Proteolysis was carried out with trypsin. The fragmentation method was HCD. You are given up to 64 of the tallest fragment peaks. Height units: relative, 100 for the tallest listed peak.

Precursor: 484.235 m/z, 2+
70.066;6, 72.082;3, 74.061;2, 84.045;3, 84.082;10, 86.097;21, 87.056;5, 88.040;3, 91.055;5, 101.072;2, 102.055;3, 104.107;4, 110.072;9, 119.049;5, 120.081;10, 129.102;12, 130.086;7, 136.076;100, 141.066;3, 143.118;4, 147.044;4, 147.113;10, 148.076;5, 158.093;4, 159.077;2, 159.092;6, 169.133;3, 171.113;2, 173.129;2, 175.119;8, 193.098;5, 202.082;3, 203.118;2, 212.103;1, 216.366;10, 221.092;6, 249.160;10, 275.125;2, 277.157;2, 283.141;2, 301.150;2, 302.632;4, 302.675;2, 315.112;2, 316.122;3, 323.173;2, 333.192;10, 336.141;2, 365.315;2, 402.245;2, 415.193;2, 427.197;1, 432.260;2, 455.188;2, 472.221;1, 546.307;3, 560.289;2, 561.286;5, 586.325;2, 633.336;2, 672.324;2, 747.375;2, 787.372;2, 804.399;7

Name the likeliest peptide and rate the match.
YGNSNVWK
Est. probability: 0.99

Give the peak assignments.
imm. Y 136.076; y1-H2O 129.102; y1 147.113; y2 333.192; imm. K-NH3 84.082; y7 804.399; y1-NH3 130.086; b2 221.092; imm. W 159.092; imm. N 87.056; a2 193.098; y4 546.307; internal NS 202.082; imm. V 72.082; internal SNV 301.150; y3 432.260; internal SNV-H2O 283.141; y5 633.336; y7-NH3 787.372; internal NSNV 415.193; y6 747.375

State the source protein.
Serine/threonine-protein phosphatase (EmuJ_001106500, A0A068YEU6), residues 139 to 146.

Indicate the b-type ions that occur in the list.
b2.

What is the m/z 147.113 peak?
Identity of m/z 147.113: y1 - the last residue (K), charge 1+.

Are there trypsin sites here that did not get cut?
No missed cleavages.